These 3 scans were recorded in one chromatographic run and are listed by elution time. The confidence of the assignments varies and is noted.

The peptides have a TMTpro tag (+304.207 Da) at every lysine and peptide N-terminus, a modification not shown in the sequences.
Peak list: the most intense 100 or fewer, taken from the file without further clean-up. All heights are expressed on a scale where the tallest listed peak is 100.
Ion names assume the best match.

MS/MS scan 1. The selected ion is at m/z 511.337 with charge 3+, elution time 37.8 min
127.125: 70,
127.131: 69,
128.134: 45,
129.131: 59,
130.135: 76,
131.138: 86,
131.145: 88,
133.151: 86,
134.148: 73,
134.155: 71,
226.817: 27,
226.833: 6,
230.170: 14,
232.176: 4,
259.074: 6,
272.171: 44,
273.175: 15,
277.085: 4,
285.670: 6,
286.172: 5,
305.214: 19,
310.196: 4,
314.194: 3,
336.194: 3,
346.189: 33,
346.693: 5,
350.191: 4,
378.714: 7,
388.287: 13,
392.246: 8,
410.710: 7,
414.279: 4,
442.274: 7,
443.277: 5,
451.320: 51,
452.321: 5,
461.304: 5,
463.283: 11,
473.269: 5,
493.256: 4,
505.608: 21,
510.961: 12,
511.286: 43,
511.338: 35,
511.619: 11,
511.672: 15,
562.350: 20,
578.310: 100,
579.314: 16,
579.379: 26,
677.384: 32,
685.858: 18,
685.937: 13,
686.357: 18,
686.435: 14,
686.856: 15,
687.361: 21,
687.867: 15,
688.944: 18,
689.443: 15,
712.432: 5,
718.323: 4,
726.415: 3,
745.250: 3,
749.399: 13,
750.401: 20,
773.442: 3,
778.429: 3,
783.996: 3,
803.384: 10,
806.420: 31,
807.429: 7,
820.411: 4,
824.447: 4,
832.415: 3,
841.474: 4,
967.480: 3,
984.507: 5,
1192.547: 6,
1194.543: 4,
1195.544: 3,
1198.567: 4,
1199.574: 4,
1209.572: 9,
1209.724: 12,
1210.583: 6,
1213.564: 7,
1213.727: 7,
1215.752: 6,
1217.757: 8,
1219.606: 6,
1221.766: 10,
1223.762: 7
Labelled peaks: no ion series assigned
Candidate sequences: not identified

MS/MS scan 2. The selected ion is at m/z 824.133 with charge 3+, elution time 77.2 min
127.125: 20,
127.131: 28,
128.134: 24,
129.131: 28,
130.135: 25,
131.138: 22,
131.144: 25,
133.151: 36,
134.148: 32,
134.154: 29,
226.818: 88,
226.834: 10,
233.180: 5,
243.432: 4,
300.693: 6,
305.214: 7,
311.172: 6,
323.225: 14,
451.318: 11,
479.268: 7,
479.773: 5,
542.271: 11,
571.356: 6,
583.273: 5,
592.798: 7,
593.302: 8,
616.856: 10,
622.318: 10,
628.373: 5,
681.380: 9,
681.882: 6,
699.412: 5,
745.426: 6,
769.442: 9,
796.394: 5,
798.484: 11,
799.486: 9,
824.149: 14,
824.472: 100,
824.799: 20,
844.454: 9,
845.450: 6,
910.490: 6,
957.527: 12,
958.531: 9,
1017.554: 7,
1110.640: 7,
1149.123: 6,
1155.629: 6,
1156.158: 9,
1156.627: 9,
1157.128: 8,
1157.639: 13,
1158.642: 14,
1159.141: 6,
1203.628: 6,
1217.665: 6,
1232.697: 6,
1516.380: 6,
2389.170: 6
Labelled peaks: no ion series assigned
Candidate sequences: none found

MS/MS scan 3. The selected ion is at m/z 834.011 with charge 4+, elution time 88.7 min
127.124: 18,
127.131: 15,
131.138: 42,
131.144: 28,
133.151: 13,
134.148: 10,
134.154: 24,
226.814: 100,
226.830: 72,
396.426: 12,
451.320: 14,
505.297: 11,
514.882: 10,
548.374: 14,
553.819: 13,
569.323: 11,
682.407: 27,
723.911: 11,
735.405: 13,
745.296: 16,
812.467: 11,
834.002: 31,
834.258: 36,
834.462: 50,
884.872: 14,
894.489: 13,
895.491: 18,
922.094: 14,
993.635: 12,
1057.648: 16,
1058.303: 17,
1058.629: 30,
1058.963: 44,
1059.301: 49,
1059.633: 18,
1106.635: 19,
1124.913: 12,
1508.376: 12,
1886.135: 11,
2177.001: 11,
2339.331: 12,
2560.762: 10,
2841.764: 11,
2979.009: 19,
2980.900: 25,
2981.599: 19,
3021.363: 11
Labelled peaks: 127.12 -> tag reporter; 127.13 -> tag reporter; 131.14 -> tag reporter; 131.14 -> tag reporter; 133.15 -> tag reporter; 134.15 -> tag reporter; 134.15 -> tag reporter; 451.32 -> y1; 569.32 -> b2; 682.41 -> b3; 834.00 -> parent++++; 834.26 -> parent++++ isotope; 894.49 -> b5; 922.09 -> y8++; 1057.65 -> y11++; 1106.64 -> b7
Candidate sequences:
1. TYLPDIVIEAAEEKGVIKK - 90%
Monoisotopic mass: 3332.0113 Da
Explained intensity: 33%
Backbone bonds with an ion: 7 of 18

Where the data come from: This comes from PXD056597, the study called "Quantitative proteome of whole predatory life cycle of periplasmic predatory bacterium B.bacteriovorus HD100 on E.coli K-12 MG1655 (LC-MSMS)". The biological source of the sample is Bdellovibrio bacteriovorus HD100. Sample details: strain: HD100 and K-12 MG1655; material: cell pellet; genotype: wild type; medium: Ca/HEPES buffer. Digestion of the proteins employed trypsin. The instrument in this experiment was Orbitrap Fusion Lumos.